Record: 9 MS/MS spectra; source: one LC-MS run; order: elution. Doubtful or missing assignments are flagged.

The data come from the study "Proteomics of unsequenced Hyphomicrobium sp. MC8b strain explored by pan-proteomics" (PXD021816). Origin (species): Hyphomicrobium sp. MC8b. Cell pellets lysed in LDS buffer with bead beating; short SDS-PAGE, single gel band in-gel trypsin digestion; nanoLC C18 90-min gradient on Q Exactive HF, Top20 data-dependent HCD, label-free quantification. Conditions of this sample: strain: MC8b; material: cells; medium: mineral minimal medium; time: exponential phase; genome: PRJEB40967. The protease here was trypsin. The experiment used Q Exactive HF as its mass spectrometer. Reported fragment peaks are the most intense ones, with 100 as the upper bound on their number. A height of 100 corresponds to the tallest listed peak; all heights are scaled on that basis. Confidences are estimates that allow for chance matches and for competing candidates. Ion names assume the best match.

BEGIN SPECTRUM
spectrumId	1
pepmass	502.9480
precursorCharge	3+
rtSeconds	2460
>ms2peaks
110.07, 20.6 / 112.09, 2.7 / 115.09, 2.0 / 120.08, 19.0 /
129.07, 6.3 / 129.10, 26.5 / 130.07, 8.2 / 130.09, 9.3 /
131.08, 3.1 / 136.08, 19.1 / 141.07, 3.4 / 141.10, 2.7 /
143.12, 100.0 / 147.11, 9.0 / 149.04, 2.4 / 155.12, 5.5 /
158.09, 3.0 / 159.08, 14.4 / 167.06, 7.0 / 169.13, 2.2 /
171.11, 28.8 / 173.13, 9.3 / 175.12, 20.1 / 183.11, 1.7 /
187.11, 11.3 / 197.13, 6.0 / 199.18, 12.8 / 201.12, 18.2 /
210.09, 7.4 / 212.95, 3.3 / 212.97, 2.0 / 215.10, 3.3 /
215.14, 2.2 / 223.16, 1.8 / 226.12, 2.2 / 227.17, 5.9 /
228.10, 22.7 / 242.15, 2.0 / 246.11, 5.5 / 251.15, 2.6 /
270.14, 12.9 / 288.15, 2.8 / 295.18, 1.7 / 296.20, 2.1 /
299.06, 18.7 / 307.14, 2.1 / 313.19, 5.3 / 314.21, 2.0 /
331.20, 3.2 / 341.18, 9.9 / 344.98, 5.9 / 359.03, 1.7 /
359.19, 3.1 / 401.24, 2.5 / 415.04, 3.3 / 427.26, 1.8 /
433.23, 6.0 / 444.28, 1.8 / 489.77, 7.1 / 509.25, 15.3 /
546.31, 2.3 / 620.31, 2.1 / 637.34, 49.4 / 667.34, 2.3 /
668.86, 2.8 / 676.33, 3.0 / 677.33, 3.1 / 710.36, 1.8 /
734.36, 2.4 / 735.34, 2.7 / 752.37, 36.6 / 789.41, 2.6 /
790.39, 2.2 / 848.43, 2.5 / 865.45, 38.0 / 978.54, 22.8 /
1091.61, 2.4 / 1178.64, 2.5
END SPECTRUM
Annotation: nothing assigned
Assignment: unknown

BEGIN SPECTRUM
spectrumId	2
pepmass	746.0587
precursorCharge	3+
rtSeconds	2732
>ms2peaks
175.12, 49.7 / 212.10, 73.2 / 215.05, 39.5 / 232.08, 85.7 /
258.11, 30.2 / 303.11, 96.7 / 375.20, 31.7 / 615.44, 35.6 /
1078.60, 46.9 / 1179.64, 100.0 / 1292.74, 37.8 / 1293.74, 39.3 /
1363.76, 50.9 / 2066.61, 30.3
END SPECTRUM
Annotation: {"175.12": "y1", "232.08": "b2", "258.11": "int(GAE)", "303.11": "b3", "615.44": "y5", "1078.60": "y9", "1179.64": "y10", "1292.74": "y11", "1293.74": "y11 iso1", "1363.76": "y12"}
Assignment: AC[Carbamidomethyl]AAQGAEIALTYQGDALKKR as its M+1 isotope
Reliability: 90%
Other candidates: none found

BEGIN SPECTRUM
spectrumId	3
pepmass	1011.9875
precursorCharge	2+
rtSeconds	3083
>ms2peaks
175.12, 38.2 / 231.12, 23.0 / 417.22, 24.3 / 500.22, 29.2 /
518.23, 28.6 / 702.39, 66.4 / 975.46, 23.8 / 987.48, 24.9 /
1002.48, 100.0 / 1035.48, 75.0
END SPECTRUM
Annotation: {"175.12": "y1", "500.22": "b4-H2O", "518.23": "b4", "702.39": "y5", "987.48": "b8", "1002.48": "p-H2O 2+", "1035.48": "y8"}
Assignment: EMKEQILDSMDIERER as its M+1 isotope
Reliability: 90%
Other candidates: none found

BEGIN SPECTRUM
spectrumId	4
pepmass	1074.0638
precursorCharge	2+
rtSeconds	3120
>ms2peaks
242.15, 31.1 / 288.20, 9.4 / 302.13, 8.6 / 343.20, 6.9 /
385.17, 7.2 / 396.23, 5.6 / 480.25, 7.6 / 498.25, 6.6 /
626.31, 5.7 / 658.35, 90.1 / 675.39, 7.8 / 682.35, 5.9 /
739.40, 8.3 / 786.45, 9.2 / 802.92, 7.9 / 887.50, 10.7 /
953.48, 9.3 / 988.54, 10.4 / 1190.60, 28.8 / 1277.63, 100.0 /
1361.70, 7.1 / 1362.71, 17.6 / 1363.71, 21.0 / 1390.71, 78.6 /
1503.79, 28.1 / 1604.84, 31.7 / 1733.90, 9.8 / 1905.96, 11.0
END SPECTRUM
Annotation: nothing assigned
Assignment: no confident match

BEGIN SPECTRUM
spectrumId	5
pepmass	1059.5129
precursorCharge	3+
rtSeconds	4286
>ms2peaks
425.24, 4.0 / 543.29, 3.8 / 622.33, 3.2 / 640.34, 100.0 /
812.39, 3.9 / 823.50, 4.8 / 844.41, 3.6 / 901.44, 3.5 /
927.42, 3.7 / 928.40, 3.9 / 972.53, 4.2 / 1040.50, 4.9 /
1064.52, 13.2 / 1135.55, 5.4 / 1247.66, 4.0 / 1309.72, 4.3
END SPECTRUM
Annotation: {"543.29": "y5", "622.33": "y6-H2O", "640.34": "y6", "812.39": "y8", "927.42": "y9", "1040.50": "y10", "1064.52": "b9", "1309.72": "b12-CH4SO"}
Assignment: LAQDFSM[Oxidation]RVPLVDGQGNFGSIDGDPPAAER as its M+1 isotope
Reliability: 55%
Other candidates: anything else, 45%

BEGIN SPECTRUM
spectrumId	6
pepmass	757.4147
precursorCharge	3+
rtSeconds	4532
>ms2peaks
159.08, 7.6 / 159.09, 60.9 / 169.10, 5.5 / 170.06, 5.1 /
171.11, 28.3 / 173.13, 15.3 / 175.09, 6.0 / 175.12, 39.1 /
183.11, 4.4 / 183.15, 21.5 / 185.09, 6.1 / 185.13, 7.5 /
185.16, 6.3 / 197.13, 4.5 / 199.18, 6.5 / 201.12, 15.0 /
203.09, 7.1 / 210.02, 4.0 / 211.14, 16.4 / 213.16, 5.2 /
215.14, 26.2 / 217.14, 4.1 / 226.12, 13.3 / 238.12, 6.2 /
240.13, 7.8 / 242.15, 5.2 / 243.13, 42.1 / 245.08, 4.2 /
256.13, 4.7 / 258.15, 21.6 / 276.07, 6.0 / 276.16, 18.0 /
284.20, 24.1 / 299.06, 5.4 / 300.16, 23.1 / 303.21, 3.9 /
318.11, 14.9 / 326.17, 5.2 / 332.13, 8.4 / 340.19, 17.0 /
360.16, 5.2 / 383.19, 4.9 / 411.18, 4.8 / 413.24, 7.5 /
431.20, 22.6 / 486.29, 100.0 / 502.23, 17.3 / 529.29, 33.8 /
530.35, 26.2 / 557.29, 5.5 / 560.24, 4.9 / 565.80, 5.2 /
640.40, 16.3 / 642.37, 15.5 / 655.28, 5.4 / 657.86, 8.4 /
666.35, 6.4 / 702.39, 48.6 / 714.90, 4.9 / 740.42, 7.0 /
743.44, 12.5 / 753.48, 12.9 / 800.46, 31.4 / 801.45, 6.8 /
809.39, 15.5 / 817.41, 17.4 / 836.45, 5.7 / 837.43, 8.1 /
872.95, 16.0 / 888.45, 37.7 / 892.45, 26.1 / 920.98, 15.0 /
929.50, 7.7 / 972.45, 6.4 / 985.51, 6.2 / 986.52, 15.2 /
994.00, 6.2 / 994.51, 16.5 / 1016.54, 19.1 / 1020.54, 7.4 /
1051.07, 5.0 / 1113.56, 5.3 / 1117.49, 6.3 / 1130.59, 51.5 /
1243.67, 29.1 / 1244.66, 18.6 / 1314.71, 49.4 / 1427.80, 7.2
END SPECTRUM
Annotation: nothing assigned
Assignment: no confident match

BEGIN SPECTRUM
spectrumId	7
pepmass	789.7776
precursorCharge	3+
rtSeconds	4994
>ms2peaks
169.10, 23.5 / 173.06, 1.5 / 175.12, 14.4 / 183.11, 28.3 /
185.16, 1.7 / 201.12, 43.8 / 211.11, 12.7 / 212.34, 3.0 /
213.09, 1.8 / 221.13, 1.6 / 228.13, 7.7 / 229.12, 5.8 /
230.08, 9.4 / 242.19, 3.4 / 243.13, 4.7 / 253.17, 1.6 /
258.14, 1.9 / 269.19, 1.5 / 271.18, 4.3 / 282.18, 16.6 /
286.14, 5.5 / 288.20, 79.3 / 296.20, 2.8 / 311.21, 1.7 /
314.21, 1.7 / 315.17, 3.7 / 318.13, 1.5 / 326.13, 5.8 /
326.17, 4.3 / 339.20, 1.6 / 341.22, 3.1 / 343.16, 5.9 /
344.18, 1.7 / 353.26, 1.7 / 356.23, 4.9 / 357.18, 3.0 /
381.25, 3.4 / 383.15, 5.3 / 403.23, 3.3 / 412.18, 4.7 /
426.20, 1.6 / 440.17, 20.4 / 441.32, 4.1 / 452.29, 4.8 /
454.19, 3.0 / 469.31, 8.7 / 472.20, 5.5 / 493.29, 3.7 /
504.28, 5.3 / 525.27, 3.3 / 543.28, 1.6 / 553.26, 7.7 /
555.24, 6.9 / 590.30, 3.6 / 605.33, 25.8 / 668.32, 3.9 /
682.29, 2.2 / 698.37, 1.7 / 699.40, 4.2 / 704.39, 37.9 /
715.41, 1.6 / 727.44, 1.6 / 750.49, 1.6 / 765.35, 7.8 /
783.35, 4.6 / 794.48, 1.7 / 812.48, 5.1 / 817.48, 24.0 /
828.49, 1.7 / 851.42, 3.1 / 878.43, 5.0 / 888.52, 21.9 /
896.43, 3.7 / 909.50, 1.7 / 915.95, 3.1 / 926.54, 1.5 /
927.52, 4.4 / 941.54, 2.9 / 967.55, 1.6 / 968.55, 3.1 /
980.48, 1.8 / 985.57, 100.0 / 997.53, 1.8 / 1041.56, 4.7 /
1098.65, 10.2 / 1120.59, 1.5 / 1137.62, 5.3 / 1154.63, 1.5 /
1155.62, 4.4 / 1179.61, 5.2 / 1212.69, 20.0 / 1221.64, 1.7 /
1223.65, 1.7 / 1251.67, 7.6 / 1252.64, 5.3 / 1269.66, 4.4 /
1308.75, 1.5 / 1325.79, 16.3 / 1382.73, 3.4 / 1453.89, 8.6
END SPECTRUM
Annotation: nothing assigned
Assignment: none found

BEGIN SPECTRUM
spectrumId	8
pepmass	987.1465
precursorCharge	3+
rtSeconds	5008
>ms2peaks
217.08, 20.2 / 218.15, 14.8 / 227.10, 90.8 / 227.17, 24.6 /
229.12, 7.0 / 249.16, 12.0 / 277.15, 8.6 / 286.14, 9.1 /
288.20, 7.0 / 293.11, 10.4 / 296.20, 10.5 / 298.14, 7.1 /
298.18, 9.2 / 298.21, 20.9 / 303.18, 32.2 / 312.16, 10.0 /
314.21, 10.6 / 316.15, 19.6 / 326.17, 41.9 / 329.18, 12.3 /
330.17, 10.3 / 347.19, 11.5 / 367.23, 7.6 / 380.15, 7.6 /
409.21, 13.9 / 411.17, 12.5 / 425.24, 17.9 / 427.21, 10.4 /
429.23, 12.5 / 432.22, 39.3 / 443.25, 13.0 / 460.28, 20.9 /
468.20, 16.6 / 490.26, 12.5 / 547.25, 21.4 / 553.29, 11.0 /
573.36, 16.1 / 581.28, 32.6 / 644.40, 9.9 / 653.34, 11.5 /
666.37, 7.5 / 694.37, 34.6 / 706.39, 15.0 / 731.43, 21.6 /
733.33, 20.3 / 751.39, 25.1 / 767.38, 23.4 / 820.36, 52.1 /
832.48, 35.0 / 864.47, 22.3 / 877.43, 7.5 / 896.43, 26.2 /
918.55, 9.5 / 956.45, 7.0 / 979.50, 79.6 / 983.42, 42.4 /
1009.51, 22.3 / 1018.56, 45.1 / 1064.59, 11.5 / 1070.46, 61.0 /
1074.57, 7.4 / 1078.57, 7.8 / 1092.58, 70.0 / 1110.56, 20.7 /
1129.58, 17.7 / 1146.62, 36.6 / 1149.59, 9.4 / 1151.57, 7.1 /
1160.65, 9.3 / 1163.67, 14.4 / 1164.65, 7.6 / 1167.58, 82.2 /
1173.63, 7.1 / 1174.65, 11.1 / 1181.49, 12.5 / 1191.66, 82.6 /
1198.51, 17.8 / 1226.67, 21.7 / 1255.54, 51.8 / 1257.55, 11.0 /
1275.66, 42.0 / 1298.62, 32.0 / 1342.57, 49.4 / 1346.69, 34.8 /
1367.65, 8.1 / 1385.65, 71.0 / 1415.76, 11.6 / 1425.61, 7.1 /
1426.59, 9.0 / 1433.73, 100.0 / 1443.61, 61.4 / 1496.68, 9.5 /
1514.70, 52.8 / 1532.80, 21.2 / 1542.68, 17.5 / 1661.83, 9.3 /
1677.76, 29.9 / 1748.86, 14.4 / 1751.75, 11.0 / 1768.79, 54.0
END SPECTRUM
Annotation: {"303.18": "y2", "312.16": "int(EVT-H2O)", "326.17": "int(VPE)", "330.17": "int(EVT)", "425.24": "int(DLVP)", "432.22": "y3", "468.20": "b4", "547.25": "y4", "553.29": "a5", "581.28": "b5", "666.37": "a6", "694.37": "b6", "733.33": "y5", "751.39": "b7", "820.36": "y6", "864.47": "b8", "979.50": "b9", "983.42": "y7", "1064.59": "a10", "1070.46": "y8", "1074.57": "b10-H2O", "1092.58": "b10", "1173.63": "b11-H2O", "1181.49": "y9-NH3", "1191.66": "b11", "1198.51": "y9", "1255.54": "y10", "1342.57": "y11", "1425.61": "y12-H2O", "1426.59": "y12-NH3", "1443.61": "y12", "1542.68": "y13", "1751.75": "y15-NH3", "1768.79": "y15"}
Assignment: AW[Oxidation]HGLLGLDLVPEVTSGQSYSWDEQR
Reliability: 45%
Other candidates: AWH[Oxidation]GLLGLDLVPEVTSGQSYSWDEQR, 25%; anything else, 30%

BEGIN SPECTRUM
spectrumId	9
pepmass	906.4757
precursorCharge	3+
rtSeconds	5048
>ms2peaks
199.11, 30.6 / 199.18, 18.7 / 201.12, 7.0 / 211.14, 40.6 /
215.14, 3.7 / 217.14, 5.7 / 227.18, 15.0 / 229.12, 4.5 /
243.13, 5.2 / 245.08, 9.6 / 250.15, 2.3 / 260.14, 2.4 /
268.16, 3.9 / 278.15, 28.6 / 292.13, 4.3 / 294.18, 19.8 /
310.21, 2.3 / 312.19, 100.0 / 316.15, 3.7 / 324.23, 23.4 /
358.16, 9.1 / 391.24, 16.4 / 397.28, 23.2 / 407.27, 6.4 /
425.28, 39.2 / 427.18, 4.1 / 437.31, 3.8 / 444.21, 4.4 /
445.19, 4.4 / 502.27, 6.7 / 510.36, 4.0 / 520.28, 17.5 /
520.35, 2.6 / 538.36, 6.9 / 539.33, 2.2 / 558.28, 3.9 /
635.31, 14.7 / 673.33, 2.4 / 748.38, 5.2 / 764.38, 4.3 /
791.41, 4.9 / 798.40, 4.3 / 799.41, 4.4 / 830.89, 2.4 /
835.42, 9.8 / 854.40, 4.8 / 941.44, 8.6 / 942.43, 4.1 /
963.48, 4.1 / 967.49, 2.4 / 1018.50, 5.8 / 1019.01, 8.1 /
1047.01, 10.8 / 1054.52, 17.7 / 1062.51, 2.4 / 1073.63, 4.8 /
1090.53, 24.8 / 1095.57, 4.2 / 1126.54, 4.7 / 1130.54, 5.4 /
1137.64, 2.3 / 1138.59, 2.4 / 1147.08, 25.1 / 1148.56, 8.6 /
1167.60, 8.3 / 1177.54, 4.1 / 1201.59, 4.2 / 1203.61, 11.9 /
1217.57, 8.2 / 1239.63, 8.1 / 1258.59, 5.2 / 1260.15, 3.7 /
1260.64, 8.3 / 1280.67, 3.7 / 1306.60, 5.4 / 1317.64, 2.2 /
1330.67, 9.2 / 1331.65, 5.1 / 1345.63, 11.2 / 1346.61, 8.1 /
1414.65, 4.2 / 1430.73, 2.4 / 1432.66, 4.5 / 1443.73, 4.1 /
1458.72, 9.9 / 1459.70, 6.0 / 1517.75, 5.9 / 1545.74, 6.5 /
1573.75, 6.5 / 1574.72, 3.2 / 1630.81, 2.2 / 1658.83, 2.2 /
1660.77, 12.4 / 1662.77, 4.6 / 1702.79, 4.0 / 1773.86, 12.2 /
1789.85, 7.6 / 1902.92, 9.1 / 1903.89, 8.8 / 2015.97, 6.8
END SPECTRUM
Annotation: {"199.11": "b2", "268.16": "int(GPL)", "294.18": "b3-H2O", "312.19": "b3", "324.23": "int(PLI)", "358.16": "int(LED)", "397.28": "a4", "407.27": "b4-H2O", "425.28": "b4", "437.31": "int(PLII)", "510.36": "a5", "520.35": "b5-H2O", "538.36": "b5", "791.41": "y13 2+", "835.42": "y7", "963.48": "y8", "1018.50": "y17 2+", "1047.01": "y18 2+", "1090.53": "y19 2+", "1126.54": "y9", "1147.08": "y20 2+", "1203.61": "y21 2+", "1239.63": "y10", "1260.15": "y22 2+", "1260.64": "y22 2+ iso1"}
Assignment: TPLIISGPLEDRADLYQQ[Deamidated]IDALM[Oxidation]K
Reliability: 80%
Other candidates: TPLIISGPLEDRADLYQ[Deamidated]QIDALM[Oxidation]K, 5%; anything else, 15%